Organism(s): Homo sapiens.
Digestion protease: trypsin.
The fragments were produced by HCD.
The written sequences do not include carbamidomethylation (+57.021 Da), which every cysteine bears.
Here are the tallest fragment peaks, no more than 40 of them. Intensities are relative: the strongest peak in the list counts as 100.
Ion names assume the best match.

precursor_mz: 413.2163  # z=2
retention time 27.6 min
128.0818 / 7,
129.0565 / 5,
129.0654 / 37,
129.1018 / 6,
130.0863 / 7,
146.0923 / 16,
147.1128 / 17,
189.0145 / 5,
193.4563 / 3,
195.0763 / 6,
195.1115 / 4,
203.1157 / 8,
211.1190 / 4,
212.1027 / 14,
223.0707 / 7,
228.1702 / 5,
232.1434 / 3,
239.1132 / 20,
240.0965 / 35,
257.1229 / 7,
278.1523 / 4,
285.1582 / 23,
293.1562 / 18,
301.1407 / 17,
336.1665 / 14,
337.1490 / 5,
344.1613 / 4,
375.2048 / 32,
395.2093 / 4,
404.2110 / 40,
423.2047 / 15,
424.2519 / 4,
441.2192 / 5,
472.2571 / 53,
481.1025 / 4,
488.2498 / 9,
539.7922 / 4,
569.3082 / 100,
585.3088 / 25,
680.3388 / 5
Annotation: y1+ at 147.1128; y2+ at 278.1523; y3+ at 375.2048; y4+ at 472.2571; y5+ at 569.3082; y5++ at 285.1582; b2+ at 257.1229; y1-H2O+ at 129.1018; y1-NH3+ at 130.0863; y6-NH3+ at 680.3388; b2-H2O+ at 239.1132; b2-NH3+ at 240.0965; b3-H2O+ at 336.1665; b3-NH3+ at 337.1490; parent-H2O++ at 404.2110; internal PP at 195.1115; internal PPPM at 423.2047
Call: QQPPPMK (prob. 99%)
PTMs: none | Chemical formula: C36H60N10O10S | Mass error: -4.1 ppm | Backbone bonds with an ion: 5 of 6 | Protein match: Zinc finger C4H2 domain-containing protein (ZC4H2, Q9NQZ6) | Taxon: Homo sapiens | Precursor neutral mass: 824.418 Da